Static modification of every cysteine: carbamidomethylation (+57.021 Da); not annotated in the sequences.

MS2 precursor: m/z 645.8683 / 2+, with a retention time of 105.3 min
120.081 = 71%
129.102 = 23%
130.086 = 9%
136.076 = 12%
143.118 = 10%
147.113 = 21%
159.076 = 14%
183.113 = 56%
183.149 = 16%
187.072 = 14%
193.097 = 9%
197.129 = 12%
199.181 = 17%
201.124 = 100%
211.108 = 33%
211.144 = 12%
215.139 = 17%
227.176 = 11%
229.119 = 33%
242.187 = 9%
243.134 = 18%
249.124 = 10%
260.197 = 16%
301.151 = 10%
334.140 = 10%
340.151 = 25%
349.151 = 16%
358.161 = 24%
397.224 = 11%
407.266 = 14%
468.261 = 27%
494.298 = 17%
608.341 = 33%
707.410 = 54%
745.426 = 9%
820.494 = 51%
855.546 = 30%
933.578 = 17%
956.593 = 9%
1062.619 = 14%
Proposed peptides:
* EVEIIVNSFLK	confident, 99%
Mods: none
Calculated monoisotopic mass: 1289.7231 Da
Error: -0.8 ppm
Backbone bonds with an ion: 9 of 10
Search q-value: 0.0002
Organism: Fusobacterium nucleatum
Annotation: {"immonium F": 120.08, "y1-H2O": 129.10, "y1-NH3": 130.09, "y1": 147.11, "internal II-CO": 199.18, "a2": 201.12, "b2-H2O": 211.11, "internal EI-CO": 215.14, "internal II": 227.18, "b2": 229.12, "y2-H2O": 242.19, "internal EI": 243.13, "y2": 260.20, "internal VNS": 301.15, "b3-H2O": 340.15, "internal NSF": 349.15, "b3": 358.16, "y3": 407.27, "y4": 494.30, "y5": 608.34, "y6": 707.41, "y7": 820.49, "y8": 933.58, "y9": 1062.62}

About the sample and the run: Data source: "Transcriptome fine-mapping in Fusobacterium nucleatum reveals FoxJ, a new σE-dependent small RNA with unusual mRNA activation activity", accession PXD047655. Sample from Fusobacterium nucleatum subsp. nucleatum ATCC 23726. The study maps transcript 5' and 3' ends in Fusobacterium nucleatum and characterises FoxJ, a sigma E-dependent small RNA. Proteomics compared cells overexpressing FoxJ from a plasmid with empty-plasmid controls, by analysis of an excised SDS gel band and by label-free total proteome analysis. The sample: strain: ATCC 23726; material: cells; genome: NZ_CP028109.1. The proteins were cleaved with trypsin. Peptides were fragmented with HCD and the spectra were recorded on Orbitrap Fusion.